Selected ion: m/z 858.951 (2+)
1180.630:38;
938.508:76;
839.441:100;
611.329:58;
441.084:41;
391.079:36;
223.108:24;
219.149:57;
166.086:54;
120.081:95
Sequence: VFVQHIDVLENSLGF [fairly confident]
Mods: none; Molecular formula: C80H121N19O23; Explained intensity: 87%; Backbone bonds with an ion: 6 of 14; Specificity: one end was not made by the enzyme; Residues whose order the peaks leave open: V1-H5, I6-D7, L9-E10, N11-L13
Explained peaks: 120.08 -> imm F | 166.09 -> y1 | 219.15 -> a2 | 223.11 -> y2 | 611.33 -> b5 | 839.44 -> b7 | 938.51 -> b8 | 1180.63 -> b10

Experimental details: The sample analysed here came from Rattus norvegicus. Sample conditions: method: nanoLC-MS/MS, data-dependent acquisition, label-free. Peptides were produced with trypsin as the protease.